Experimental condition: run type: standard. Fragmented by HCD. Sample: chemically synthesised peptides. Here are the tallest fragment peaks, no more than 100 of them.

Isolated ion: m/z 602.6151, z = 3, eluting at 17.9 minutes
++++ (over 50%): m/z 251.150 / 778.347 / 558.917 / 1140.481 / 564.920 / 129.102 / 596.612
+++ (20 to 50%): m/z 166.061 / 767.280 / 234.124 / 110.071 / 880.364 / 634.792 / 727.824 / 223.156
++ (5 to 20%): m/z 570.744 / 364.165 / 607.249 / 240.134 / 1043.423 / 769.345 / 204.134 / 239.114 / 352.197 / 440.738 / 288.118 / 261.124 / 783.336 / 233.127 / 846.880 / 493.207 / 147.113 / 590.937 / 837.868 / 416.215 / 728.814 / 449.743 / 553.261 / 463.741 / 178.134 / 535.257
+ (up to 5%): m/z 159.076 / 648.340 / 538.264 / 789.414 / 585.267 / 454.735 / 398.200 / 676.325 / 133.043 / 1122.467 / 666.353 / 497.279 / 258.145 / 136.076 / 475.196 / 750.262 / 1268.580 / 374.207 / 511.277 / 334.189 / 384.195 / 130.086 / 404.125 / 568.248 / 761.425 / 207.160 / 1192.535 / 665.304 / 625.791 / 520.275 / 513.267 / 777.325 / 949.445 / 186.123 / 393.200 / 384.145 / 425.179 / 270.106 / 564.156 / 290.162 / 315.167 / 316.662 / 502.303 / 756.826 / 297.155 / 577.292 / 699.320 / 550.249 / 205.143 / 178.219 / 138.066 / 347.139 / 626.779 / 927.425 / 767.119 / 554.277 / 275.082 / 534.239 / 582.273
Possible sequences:
1. IHTGEKPYLC[+57.0215]NEC[+57.0215]GK (prob. 99%)
Identified fragments: 110.071 (immonium H), 129.102 (y1-H2O+), 130.086 (y1-NH3+), 133.043 (immonium C(cam)), 136.076 (immonium Y), 147.113 (y1+), 159.076 (internal TG), 186.123 (y2-H2O+), 204.134 (y2+), 223.156 (a2+), 233.127 (internal PY-CO), 239.114 (internal HT), 240.134 (internal EK-H2O), 251.150 (b2+), 258.145 (internal EK), 261.124 (internal PY), 270.106 (internal TGE-H2O), 275.082 (internal C[+57.0215]N), 288.118 (internal TGE), 297.155 (internal GEK-H2O), 315.167 (internal GEK), 334.189 (b3-H2O+), 347.139 (y3-NH3+), 352.197 (b3+), 364.165 (y3+), 374.207 (internal PYL), 384.145 (y6++), 404.125 (internal C[+57.0215]NE), 416.215 (internal TGEK), 425.179 (internal HTGE), 454.735 (b8-H2O++), 463.741 (b8++), 475.196 (y4-H2O+), 493.207 (y4+), 502.303 (internal KPYL), 511.277 (b9-H2O++), 534.239 (internal PYLC[+57.0215]), 538.264 (b5+), 564.156 (internal C[+57.0215]NEC[+57.0215]), 564.920 (y14+++), 570.744 (y9++), 596.612 (precursor-H2O+++), 607.249 (y5+), 625.791 (y10-H2O++), 634.792 (y10++), 648.340 (b6-H2O+), 666.353 (b6+), 727.824 (y12++), 767.280 (y6+), 769.345 (y13-H2O++), 777.325 (internal PYLC[+57.0215]NE), 778.347 (y13++), 837.868 (y14-H2O++), 846.880 (y14++), 880.364 (y7+), 1043.423 (y8+), 1122.467 (y9-H2O+), 1140.481 (y9+), 1268.580 (y10+)